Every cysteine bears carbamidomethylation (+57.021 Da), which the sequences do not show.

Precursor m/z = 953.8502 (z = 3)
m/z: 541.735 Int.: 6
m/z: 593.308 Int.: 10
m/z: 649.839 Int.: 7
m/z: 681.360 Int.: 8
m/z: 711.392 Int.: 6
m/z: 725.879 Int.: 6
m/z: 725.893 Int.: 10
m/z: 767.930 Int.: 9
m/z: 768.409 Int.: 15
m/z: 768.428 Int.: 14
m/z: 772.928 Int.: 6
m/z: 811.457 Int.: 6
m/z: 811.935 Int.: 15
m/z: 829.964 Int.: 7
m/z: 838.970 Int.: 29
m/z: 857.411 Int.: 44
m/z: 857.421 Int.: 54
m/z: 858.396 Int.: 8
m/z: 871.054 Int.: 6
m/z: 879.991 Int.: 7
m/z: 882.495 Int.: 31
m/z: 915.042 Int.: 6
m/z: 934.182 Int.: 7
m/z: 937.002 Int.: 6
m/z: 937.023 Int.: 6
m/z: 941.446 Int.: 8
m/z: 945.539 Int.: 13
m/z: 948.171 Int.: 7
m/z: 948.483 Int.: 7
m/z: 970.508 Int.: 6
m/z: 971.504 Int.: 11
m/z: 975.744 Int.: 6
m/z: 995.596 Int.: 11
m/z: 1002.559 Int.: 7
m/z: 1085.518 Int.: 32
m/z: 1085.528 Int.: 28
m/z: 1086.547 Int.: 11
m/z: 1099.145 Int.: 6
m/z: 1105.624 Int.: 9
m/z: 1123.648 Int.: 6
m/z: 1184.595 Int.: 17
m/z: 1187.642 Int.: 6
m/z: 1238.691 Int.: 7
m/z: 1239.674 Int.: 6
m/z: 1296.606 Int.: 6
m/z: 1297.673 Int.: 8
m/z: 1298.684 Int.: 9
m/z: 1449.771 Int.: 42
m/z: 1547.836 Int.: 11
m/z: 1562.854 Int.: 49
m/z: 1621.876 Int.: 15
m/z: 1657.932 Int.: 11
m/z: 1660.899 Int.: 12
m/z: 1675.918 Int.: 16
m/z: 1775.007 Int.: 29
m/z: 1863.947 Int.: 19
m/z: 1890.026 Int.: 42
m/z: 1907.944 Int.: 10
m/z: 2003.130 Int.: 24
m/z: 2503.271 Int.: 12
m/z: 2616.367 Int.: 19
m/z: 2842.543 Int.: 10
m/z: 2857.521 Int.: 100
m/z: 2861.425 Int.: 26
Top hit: IKNLNDALIQN(+0.98)PNLLVDIPCNELPK [leaning]; IKNLNDALIQNPN(+0.98)LLVDIPCNELPK [doubtful]
Taxon: Chryseobacterium nematophagum
Observed mass: 2858.529 Da
Assignments, assuming the first: 857.421 (y7), 1562.854 (b14), 1890.026 (b17), 1449.771 (b13), 882.495 (b8), 1775.007 (b16), 1085.528 (y9), 2003.130 (b18), 2616.367 (b23), 1184.595 (y10), 1675.918 (b15), 1621.876 (y14), 945.539 (b17(2+)), 2503.271 (b22), 1657.932 (b15-H2O), 995.596 (b9), 1298.684 (y11 isotope), 1105.624 (b10-H2O), 1297.673 (y11), 681.360 (b6-NH3), 829.964 (b15-NH3(2+)), 948.171 (parent-NH3(3+)), 1238.691 (b11), 772.928 (b14-H2O(2+)), 1187.642 (b21(2+)), 937.002 (b17-NH3(2+)), 1123.648 (b10), 970.508 (y8)

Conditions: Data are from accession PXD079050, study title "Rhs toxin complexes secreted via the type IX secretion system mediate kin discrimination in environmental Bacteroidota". The sample originates from Chryseobacterium nematophagum. Sample details: material: culture supernatant (secreted proteins); genotype: wild type; time: overnight culture; extract: TCA precipitation. The peptides result from digestion with trypsin. Instrument for these spectra: timsTOF HT.